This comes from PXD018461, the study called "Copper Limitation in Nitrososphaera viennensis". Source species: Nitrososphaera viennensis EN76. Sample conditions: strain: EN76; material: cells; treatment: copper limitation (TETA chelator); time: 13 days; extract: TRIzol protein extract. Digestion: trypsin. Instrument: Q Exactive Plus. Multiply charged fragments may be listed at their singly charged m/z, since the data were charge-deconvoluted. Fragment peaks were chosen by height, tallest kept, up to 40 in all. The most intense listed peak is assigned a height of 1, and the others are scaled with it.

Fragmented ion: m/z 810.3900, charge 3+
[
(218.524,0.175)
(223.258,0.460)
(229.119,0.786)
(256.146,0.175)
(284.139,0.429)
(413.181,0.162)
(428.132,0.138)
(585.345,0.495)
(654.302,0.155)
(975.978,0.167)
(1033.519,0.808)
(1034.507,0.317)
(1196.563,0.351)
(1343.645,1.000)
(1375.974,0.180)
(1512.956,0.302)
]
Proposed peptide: LDFGPWEQIFYGEFDGQRPK, fairly confident, 90%
Calculated monoisotopic mass: 2428.1488 Da; Explained intensity: 69%; Bonds covered: 5 of 19; From protein: Secondary thiamine-phosphate synthase enzyme (NVIE_017490, A0A060HS79); Species: Nitrososphaera viennensis; Measured neutral mass: 2428.148 Da
Identified fragments: y5 = 585.345, y9 = 1033.519, y10 = 1196.563, y11 = 1343.645, b2 = 229.119, int PW-CO = 256.146, int PW = 284.139, int PWE = 413.181